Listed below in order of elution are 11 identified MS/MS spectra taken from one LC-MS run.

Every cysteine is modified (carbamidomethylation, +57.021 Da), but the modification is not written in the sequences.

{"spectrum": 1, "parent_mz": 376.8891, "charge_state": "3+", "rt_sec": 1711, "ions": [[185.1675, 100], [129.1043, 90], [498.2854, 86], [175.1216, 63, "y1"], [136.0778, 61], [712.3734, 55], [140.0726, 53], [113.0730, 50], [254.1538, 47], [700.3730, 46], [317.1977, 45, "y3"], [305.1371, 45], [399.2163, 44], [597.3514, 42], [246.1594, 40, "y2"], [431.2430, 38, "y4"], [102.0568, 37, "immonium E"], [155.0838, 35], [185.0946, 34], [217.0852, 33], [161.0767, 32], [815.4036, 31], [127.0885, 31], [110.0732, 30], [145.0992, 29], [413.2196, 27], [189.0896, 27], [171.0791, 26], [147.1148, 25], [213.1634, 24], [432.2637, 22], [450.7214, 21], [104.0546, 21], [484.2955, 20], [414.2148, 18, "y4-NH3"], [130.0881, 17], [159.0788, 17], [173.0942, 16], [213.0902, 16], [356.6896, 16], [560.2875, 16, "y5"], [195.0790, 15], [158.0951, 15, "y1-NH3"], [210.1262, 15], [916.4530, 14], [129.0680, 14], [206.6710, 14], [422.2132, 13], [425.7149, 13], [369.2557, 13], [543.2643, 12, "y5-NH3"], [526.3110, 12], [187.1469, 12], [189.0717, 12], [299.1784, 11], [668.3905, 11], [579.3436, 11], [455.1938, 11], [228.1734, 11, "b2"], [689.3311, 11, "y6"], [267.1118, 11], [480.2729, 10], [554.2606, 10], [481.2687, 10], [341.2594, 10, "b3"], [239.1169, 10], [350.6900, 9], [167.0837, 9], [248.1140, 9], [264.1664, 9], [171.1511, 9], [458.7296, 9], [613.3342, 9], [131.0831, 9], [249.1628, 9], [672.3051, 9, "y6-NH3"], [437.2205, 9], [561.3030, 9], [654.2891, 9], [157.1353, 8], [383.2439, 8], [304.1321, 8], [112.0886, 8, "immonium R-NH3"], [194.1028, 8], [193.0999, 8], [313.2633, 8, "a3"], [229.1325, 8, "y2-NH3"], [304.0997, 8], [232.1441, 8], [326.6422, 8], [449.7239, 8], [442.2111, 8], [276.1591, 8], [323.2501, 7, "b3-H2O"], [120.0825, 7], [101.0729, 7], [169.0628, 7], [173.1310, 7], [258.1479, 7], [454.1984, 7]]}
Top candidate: VKLVEENAAR - 0.90
Calculated monoisotopic mass: 1127.6299 Da
Cleavages seen: 8 of 9

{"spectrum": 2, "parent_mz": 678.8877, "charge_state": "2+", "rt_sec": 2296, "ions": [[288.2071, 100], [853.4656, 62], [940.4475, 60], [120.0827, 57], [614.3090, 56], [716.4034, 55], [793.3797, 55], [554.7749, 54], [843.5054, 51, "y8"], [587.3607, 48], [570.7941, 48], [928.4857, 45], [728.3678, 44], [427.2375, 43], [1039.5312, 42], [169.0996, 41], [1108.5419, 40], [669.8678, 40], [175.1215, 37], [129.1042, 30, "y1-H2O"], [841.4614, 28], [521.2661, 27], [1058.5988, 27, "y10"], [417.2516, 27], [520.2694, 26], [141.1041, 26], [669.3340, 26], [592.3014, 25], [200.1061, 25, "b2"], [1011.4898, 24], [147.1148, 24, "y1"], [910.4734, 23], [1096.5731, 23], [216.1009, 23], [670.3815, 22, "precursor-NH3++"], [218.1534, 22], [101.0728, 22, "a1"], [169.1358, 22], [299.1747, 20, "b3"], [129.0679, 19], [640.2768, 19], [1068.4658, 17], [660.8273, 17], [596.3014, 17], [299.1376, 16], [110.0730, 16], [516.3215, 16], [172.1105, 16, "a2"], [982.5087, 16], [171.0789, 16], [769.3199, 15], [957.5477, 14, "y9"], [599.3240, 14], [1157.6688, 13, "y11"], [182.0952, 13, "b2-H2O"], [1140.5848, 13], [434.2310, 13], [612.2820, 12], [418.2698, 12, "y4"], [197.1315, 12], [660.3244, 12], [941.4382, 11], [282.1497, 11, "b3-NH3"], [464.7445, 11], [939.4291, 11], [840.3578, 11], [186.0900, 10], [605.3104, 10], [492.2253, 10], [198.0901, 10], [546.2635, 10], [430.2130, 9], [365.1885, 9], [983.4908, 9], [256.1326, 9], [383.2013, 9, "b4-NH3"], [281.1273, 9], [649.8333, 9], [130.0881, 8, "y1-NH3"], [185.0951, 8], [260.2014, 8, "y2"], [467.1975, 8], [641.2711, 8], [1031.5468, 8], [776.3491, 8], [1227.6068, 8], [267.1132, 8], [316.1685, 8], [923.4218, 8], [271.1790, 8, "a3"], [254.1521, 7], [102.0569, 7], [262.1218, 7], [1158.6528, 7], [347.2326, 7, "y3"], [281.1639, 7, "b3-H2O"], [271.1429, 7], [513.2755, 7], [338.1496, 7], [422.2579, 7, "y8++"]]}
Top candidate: QAVTNPNTIASIK - 0.99
Calculated monoisotopic mass: 1355.7409 Da
Cleavages seen: 8 of 12

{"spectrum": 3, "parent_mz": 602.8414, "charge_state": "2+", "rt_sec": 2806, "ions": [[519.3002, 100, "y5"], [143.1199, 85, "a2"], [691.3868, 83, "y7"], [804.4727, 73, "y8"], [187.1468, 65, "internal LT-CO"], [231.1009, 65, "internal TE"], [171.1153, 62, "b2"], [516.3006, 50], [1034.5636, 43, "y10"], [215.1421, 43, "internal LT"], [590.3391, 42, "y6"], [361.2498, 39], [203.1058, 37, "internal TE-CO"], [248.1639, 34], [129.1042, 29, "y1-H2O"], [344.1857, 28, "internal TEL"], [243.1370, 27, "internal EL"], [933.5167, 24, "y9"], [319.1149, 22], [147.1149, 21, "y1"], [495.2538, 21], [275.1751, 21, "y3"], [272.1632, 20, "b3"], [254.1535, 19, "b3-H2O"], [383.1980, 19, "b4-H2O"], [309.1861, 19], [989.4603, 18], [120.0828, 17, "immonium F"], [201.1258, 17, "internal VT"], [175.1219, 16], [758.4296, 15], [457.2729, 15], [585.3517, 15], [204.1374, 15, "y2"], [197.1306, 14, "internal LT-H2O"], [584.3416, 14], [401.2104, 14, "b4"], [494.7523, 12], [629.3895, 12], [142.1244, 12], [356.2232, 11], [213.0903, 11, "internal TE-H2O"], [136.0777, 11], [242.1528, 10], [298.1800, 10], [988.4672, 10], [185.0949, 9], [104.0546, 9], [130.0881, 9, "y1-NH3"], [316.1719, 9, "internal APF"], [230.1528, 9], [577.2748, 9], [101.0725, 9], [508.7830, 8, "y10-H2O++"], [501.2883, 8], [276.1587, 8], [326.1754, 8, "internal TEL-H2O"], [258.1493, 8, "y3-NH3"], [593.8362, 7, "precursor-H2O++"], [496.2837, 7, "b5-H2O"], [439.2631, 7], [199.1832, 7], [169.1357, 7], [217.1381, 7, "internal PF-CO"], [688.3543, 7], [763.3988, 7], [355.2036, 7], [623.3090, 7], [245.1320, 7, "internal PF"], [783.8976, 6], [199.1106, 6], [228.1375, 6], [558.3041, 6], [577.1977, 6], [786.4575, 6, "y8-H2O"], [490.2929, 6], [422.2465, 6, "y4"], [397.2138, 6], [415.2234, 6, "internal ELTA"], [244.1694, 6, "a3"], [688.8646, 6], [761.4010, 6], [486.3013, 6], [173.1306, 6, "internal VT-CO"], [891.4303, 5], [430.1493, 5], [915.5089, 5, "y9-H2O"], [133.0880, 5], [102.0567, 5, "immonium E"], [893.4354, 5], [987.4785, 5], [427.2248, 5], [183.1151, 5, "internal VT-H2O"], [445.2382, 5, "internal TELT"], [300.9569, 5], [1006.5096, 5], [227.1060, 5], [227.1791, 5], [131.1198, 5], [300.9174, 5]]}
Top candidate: AVTELTAPFAGK - 0.99
Calculated monoisotopic mass: 1203.6499 Da
Cleavages seen: 10 of 11

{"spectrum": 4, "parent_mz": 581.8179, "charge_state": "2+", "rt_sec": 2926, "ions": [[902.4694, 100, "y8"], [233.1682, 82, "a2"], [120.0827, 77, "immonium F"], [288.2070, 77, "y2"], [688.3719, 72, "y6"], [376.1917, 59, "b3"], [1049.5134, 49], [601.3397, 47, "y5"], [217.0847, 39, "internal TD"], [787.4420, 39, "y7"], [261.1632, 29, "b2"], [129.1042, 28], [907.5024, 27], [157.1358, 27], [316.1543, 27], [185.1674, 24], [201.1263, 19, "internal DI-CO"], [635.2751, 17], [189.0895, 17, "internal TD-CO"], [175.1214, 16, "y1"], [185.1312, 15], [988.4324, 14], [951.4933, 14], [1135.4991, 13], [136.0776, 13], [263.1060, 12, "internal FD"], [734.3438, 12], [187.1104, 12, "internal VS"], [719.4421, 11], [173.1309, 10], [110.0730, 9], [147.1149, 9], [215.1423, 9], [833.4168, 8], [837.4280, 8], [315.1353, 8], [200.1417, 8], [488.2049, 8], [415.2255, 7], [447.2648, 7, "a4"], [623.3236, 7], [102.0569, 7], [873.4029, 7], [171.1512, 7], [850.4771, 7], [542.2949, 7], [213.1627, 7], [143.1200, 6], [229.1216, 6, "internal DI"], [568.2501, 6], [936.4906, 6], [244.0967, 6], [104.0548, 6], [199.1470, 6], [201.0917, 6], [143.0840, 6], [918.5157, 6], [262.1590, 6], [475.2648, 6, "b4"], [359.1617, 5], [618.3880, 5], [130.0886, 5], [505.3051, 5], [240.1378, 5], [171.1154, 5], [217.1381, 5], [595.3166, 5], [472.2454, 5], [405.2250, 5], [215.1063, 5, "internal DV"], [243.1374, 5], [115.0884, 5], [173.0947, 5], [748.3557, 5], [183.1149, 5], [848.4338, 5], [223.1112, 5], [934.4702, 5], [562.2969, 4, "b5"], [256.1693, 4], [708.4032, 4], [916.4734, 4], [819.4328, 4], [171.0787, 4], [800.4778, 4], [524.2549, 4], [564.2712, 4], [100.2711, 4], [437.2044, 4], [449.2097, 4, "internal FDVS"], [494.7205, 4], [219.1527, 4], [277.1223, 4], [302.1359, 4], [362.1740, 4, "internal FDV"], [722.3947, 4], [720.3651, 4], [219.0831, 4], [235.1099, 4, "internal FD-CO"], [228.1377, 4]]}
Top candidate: IFDVSPTDIR - 0.99
Calculated monoisotopic mass: 1161.6030 Da
Cleavages seen: 6 of 9
Probable second peptide in the scan: AAIGMTLTGTVK (2+), giving b2 143.0840, y1 147.1149, b3 256.1693, y5 505.3051, y6 618.3880, y7 719.4421, y8 850.4771, y9 907.5024

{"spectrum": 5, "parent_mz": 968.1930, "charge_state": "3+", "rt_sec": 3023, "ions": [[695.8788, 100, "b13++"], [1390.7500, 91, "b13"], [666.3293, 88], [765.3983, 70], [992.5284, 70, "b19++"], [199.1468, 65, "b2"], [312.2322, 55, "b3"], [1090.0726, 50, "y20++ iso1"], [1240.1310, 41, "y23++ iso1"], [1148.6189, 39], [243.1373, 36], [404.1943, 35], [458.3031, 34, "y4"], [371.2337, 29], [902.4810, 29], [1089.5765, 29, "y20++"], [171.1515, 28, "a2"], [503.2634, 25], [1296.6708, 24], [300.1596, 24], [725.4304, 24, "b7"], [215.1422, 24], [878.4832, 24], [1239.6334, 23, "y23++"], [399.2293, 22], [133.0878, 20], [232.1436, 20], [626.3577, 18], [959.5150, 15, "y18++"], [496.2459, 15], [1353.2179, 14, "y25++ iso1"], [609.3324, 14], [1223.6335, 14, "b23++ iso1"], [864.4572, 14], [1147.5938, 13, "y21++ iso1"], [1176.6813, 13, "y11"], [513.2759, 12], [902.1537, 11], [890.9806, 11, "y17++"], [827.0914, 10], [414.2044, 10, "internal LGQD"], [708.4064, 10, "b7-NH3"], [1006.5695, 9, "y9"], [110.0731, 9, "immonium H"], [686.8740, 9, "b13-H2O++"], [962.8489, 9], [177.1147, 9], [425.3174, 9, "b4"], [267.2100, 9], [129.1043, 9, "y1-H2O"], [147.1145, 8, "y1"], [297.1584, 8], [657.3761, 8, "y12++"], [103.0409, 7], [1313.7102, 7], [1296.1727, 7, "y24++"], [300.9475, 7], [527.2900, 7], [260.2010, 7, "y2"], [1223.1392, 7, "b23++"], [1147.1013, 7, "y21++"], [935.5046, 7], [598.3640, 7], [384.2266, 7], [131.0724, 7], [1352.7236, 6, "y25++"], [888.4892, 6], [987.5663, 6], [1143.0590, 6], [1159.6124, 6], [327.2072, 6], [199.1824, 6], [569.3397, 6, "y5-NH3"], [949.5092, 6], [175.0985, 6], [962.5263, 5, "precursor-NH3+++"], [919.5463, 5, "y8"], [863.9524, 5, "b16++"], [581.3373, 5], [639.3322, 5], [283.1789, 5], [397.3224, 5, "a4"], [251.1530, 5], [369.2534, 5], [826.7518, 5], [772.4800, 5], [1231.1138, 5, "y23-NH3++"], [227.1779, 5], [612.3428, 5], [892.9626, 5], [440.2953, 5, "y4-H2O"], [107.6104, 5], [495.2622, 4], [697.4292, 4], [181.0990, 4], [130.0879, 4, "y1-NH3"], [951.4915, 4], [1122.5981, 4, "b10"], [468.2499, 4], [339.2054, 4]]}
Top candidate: VVILGQDPYHGPNQAHGLSFSVQPTIK - 0.90
Calculated monoisotopic mass: 2901.5137 Da
Cleavages seen: 15 of 26

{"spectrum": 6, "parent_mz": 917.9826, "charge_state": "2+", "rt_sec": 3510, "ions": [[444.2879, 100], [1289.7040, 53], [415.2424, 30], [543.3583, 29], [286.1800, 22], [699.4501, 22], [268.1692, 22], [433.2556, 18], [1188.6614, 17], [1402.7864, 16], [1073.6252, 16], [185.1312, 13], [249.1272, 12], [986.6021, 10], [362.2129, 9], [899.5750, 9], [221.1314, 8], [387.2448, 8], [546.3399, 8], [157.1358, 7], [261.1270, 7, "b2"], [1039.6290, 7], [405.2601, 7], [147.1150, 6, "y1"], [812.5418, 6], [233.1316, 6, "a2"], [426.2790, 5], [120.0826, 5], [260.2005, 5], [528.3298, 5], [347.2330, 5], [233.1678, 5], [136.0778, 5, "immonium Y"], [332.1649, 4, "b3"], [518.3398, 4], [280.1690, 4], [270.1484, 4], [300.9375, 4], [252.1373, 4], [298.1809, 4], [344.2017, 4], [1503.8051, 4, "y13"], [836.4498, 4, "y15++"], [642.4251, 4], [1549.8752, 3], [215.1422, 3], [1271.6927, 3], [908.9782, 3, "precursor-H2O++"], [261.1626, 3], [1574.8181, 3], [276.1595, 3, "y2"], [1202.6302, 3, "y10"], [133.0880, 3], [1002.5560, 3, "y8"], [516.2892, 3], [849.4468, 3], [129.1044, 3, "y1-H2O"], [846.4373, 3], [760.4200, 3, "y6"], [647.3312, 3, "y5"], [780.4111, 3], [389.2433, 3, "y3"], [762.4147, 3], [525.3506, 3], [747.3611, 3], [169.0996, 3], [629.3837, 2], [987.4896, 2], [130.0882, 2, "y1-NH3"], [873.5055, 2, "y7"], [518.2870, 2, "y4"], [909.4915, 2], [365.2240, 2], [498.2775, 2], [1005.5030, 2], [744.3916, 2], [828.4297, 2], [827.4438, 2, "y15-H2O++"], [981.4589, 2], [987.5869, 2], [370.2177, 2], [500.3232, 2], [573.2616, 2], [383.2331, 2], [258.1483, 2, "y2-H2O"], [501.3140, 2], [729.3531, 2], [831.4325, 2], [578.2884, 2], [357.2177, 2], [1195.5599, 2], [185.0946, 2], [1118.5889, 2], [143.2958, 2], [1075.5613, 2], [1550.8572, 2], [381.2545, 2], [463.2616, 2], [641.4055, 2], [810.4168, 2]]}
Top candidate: YPATISEAELLEEIEK - 0.90
Calculated monoisotopic mass: 1833.9248 Da
Cleavages seen: 12 of 15
Probable second peptide in the scan: ALTFITDSSSIGVVPSIK (2+), giving b2 185.1312, y2 260.2005, b3 286.1800, y3 347.2330, y4 444.2879, y5 543.3583, b5 546.3399, y6 642.4251, y7 699.4501, b7 762.4147, b8 849.4468, y10 986.6021, y12 1188.6614, y13 1289.7040, y15 1549.8752

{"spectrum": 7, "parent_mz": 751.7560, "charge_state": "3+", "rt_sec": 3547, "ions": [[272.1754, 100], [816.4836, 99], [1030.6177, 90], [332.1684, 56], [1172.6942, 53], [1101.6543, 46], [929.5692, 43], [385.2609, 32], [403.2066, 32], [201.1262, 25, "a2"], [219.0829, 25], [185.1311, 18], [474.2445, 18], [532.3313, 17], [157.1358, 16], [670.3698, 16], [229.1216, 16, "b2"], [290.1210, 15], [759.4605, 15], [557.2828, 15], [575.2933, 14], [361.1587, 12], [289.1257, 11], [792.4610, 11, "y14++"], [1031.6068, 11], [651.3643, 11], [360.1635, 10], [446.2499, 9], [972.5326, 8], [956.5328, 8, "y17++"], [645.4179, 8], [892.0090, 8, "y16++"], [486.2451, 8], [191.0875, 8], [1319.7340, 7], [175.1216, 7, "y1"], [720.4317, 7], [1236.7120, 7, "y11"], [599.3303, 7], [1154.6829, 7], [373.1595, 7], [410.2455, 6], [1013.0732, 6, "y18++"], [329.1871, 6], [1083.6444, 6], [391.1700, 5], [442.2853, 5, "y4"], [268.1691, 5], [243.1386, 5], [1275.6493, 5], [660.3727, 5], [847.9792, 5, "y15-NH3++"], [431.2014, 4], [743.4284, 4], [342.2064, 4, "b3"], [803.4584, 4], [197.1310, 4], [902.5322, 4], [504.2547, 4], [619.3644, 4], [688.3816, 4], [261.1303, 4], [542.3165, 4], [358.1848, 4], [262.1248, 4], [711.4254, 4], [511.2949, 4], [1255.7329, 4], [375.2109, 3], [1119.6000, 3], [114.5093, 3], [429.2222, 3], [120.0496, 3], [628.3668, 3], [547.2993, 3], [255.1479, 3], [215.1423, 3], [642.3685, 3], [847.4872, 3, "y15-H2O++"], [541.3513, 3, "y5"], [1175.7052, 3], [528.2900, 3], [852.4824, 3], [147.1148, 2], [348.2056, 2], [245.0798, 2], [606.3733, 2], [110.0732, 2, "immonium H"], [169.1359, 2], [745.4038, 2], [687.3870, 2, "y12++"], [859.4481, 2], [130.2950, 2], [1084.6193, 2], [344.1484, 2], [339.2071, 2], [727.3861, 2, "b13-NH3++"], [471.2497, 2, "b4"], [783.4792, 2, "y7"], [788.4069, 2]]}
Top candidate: DIIEAQPLHPENLLEVPLGR - 0.90
Calculated monoisotopic mass: 2252.2165 Da
Cleavages seen: 10 of 19
Probable second peptide in the scan: AIM[Oxidation]AATLGNLFIPR (2+), giving b2 185.1311, y2 272.1754, b3 332.1684, y3 385.2609, b4 403.2066, b5 474.2445, y4 532.3313, b6 575.2933, y5 645.4179, b7 688.3816, b8 745.4038, y6 759.4605, y7 816.4836, b9 859.4481, y8 929.5692, b10 972.5326, y9 1030.6177, y10 1101.6543, b11 1119.6000, y11 1172.6942, y12 1319.7340

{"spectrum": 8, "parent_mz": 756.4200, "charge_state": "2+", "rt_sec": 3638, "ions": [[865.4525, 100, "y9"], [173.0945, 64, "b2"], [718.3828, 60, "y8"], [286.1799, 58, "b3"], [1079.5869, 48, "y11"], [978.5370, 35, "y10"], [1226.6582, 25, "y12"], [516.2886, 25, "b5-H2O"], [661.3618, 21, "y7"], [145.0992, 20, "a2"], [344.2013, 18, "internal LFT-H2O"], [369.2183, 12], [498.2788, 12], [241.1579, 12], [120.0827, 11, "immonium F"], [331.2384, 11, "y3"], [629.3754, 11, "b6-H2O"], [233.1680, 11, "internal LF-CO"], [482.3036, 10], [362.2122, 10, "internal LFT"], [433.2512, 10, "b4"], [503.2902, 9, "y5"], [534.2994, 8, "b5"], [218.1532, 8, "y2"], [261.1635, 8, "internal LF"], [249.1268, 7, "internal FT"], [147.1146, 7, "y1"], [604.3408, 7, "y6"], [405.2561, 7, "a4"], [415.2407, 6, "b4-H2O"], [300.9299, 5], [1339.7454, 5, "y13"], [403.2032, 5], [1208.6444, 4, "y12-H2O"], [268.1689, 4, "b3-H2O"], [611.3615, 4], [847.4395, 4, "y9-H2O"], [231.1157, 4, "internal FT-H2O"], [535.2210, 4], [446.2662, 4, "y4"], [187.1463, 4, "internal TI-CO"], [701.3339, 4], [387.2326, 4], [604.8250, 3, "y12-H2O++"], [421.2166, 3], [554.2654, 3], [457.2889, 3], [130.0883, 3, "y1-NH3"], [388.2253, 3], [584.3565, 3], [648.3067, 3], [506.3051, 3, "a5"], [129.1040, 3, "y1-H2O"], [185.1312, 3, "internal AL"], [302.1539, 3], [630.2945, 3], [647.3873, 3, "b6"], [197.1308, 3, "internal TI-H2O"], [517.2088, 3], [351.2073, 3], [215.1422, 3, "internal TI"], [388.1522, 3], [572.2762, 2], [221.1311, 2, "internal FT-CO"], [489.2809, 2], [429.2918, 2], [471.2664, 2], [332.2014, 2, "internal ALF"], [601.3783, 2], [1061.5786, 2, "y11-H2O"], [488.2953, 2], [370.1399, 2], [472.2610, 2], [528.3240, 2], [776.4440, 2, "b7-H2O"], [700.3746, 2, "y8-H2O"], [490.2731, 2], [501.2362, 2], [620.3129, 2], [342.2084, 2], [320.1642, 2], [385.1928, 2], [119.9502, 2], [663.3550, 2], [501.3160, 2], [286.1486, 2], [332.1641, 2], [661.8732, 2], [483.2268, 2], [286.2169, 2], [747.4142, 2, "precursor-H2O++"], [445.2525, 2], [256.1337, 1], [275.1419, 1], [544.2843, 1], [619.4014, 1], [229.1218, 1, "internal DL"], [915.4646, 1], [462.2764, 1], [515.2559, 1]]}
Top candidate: TALFTIFGGTGDLAK - 0.99
Calculated monoisotopic mass: 1510.8031 Da
Cleavages seen: 13 of 14

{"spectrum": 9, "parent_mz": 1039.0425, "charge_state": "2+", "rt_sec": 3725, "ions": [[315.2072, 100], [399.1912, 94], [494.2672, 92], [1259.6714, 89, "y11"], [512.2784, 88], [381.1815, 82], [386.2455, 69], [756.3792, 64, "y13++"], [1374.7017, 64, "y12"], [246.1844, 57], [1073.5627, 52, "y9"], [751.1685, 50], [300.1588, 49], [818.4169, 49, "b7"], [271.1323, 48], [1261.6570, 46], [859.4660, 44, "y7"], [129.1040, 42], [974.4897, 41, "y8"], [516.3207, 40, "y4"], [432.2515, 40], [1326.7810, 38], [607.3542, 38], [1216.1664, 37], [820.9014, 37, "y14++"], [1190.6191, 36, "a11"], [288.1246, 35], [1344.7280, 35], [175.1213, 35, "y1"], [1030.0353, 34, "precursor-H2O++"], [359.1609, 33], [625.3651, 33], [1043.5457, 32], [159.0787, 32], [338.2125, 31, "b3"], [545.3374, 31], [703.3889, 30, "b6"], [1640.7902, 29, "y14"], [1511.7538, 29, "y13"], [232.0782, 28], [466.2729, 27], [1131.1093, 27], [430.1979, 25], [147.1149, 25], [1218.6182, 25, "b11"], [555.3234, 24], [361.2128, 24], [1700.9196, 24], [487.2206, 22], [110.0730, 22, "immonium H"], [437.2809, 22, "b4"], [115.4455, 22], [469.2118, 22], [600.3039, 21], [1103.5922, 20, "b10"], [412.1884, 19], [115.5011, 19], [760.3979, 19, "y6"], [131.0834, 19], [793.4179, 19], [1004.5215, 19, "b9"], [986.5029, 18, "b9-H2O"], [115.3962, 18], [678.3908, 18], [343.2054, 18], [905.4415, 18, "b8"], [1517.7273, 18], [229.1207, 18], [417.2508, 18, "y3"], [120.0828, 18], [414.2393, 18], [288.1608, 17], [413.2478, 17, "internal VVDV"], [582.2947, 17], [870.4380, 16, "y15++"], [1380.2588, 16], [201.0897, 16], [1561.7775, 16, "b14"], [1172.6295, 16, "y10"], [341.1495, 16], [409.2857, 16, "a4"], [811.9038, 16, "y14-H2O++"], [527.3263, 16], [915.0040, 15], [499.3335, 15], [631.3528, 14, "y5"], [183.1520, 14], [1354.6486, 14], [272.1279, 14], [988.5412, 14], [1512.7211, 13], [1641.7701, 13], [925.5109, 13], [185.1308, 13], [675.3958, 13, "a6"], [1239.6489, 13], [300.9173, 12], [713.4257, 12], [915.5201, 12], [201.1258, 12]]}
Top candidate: [Gln->pyro-Glu]-QLLVEHDSVVDVEDVLER - 0.99
Calculated monoisotopic mass: 2076.0375 Da
Cleavages seen: 14 of 17

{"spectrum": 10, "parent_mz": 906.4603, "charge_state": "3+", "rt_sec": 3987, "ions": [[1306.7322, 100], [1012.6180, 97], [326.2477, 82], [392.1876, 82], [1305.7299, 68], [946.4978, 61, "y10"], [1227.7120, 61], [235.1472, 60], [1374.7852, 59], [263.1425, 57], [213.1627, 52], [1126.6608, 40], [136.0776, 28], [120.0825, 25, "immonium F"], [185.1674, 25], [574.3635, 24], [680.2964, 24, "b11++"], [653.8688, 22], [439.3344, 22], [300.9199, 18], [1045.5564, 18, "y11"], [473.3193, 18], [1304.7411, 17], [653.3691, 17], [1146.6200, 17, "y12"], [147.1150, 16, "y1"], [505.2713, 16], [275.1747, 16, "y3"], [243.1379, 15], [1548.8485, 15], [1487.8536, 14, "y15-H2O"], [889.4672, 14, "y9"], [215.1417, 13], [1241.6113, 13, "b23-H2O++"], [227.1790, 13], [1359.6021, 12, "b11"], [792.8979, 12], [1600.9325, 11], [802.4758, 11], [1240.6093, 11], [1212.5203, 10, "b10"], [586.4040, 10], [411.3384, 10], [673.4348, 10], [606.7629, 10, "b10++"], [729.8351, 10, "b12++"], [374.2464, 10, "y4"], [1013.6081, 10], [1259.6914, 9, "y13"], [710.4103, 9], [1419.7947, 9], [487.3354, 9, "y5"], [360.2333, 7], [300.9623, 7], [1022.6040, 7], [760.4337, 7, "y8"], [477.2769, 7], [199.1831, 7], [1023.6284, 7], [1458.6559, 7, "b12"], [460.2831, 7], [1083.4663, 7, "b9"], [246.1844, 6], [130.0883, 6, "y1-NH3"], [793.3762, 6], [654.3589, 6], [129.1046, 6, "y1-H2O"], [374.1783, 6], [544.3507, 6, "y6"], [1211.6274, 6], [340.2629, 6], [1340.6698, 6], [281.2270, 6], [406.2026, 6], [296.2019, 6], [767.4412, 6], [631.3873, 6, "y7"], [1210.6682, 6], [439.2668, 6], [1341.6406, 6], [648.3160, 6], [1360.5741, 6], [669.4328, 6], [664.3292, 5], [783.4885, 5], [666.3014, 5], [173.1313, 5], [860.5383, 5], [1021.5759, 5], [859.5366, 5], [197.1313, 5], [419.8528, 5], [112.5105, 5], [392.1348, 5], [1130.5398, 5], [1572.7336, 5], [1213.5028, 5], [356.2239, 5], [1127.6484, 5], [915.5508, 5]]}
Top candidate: ESEMVHCPIEFVITVGEESGLVGAK - 0.99
Calculated monoisotopic mass: 2716.3088 Da
Cleavages seen: 15 of 24
Probable second peptide in the scan: VILLFTNPIEVSQIVK (2+), giving b2 213.1627, y2 246.1844, b3 326.2477, b4 439.3344, y5 574.3635, b5 586.4040, y6 673.4348, y7 802.4758, y9 1012.6180, y10 1126.6608, y11 1227.7120, y12 1374.7852

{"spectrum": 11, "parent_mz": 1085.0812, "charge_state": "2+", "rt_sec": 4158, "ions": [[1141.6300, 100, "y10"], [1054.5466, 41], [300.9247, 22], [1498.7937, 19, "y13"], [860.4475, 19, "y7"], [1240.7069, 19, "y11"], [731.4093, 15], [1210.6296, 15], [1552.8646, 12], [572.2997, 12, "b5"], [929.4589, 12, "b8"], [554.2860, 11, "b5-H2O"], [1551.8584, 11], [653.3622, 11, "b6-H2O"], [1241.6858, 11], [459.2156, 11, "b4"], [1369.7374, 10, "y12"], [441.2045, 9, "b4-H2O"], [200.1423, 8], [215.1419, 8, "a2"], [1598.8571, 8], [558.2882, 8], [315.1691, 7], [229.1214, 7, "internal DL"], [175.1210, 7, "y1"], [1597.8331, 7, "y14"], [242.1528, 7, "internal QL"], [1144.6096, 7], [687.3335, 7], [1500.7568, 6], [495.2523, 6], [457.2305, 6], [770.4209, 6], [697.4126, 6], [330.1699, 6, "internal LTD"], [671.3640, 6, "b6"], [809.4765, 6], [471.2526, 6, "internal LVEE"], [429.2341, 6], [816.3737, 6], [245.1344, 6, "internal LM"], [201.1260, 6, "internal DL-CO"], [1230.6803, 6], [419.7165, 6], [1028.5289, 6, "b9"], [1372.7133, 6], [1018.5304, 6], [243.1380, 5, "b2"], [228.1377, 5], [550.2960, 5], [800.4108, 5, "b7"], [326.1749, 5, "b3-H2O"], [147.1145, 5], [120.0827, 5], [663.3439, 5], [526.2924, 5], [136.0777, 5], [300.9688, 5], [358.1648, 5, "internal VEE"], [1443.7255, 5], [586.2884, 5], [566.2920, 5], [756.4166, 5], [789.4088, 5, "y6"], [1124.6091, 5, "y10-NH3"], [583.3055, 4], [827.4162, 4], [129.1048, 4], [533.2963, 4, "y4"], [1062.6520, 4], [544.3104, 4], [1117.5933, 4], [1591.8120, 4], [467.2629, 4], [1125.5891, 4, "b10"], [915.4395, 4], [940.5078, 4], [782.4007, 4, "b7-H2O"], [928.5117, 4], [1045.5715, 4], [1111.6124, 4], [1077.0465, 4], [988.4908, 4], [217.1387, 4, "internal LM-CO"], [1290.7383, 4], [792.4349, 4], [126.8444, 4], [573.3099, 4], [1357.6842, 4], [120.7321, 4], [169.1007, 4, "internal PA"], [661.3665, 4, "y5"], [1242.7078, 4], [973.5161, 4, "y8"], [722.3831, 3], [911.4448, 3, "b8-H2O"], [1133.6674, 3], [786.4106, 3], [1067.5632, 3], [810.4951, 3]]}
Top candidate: ELTDLVEEVPAIAQQLMNR - 0.99
Calculated monoisotopic mass: 2168.1147 Da
Cleavages seen: 14 of 18

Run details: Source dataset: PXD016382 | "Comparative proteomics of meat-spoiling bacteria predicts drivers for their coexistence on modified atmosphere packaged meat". Recorded for this sample: material: bacterial cells; medium: meat simulation medium; time: exponential growth phase. The peptides result from digestion with trypsin. Note that the data were acquired on Q Exactive HF-X with HCD fragmentation.